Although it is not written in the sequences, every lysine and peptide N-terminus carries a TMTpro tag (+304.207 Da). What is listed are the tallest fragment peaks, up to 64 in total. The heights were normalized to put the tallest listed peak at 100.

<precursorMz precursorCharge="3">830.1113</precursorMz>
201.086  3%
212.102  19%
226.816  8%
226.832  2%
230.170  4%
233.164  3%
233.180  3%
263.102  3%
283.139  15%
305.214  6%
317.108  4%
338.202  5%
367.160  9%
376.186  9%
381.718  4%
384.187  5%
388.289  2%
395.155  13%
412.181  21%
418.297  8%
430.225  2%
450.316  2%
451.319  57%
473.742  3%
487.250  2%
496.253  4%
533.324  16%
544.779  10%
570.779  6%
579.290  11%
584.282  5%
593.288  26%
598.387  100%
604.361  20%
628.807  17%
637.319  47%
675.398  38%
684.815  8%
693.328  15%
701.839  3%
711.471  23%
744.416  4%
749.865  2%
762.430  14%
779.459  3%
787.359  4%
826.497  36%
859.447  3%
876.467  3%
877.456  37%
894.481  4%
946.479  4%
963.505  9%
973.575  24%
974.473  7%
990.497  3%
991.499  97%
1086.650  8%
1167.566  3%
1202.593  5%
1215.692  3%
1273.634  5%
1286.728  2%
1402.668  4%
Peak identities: {"y1": 451.319, "y2": 598.387, "y3": 711.471, "y4": 826.497, "y6": 1086.650, "y7": 1215.692, "y8": 1286.728, "b1": 418.297, "b2": 533.324, "b3": 604.361, "b4": 675.398, "b5": 762.430, "b6": 877.456, "b7": 991.499, "b9": 1202.593, "b10": 1273.634, "b11": 1402.668, "b5-H2O": 744.416, "b6-H2O": 859.447, "b7-NH3": 974.473, "a7": 963.505, "int(AE)": 201.086, "int(NP)": 212.102, "int(FD)": 263.102, "int(PNA)": 283.139, "int(SDN)": 317.108, "int(LFD)": 376.186, "int(PNAE)": 412.181, "whole tag": 305.214}
Peptide call: LDAASDNPNAELFDIFK (confidence 99%)
Modified residues: only the fixed ones; Formula: C100[13C]14H176N22[15N]4O35; Calculated mass: 2487.3143 Da; Error: -0.9 ppm; Bonds covered: 14 of 16; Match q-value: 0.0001; Protein match: Signal peptidase I (lepB, Q6MPJ9); Species: Bdellovibrio bacteriovorus; Measured neutral mass: 2487.312 Da

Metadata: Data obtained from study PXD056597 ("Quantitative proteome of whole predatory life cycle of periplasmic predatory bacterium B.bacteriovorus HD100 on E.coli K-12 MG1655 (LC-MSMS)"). Sample organism: Bdellovibrio bacteriovorus HD100. Sample details: strain: HD100 and K-12 MG1655; material: cell pellet; genotype: wild type; medium: Ca/HEPES buffer. Proteins were proteolysed with trypsin. Tandem mass spectra were obtained on Orbitrap Fusion Lumos.